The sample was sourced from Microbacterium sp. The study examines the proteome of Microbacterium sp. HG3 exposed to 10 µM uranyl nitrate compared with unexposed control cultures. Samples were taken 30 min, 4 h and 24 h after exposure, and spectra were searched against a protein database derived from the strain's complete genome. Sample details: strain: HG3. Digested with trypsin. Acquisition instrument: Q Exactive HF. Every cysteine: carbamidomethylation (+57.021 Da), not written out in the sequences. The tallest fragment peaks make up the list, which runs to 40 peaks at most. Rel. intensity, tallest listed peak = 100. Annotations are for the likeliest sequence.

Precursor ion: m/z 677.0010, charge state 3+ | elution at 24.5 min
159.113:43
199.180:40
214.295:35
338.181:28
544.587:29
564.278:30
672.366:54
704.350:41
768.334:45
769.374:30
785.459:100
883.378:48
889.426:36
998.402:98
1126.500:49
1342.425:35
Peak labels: y3(2+) = 159.113; y5 = 564.278; b6 = 672.366; y7 = 768.334; b7 = 785.459
Rank 1: KTQINSIYQNAGM(ox)SCVAK [good, 90%]
Modified residues: oxidation on M13 | Formula: C84H141N25O29S2 | Matched intensity: 37% | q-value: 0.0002 | Observed mass: 2027.981 Da | Residues whose order the peaks leave open: K1-S6, Y8-A11, G12-M13, S14-C15, V16-K18